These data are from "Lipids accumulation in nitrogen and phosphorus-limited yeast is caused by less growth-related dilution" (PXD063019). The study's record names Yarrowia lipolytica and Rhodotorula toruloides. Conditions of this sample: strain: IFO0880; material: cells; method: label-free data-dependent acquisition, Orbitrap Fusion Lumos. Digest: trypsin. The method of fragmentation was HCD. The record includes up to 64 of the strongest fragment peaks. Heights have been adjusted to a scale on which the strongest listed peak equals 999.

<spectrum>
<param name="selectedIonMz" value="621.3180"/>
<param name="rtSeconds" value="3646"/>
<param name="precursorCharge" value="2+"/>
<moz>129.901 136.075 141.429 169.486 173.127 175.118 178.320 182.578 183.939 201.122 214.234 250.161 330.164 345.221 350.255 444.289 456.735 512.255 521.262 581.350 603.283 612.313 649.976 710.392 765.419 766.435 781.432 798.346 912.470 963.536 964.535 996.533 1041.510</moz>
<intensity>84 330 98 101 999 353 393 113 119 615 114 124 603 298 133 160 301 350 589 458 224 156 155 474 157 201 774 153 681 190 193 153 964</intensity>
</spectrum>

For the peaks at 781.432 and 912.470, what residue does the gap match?
Peak-to-peak difference 131.038; matches methionine (M), residue mass 131.040.

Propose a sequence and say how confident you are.
SLEMAEHVGIR (prob. 99%)

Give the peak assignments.
173.127 a2
175.118 y1
201.122 b2
330.164 b3
345.221 y3
444.289 y4
456.735 y8(2+)
512.255 y9-H2O(2+)
521.262 y9(2+)
581.350 y5
612.313 parent-H2O(2+)
710.392 y6
781.432 y7
798.346 b7
912.470 y8
1041.510 y9

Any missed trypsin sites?
No, none.

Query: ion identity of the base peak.
Ion: a2. m/z: 173.127. Corresponds to the first 2 residues (SL), charge 1+, minus CO.

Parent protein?
sphingolipid C(9)-methyltransferase (Rt10032_c09g3830, A0A511KHG2, Rhodotorula toruloides), residues 317 to 327; it is shared, with other genes numbering 3.

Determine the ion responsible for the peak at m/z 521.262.
m/z 521.262 is identified as y9(2+), representing the last 9 residues (EMAEHVGIR), charge 2+.